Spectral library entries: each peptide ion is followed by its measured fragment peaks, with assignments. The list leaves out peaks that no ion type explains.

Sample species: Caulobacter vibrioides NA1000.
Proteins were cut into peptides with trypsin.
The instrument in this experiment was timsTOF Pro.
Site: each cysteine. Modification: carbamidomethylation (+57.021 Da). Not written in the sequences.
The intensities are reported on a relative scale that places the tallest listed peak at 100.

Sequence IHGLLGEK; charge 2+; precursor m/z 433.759
223.155 5 a2
251.149 15 b2
258.145 5 y2-18
276.153 3 y2
280.179 6 y5^2
284.197 5 int. GLL
290.160 21 b3-18
308.173 27 b3
333.176 40 y3
341.216 3 int. GLLG
393.259 4 a4
421.253 23 b4
428.253 4 y4-18
446.260 23 y4
534.343 7 b5
559.344 19 y5
573.347 3 b6-18
616.367 89 y6
753.425 100 y7
866.510 10 prec
P(correct): 99%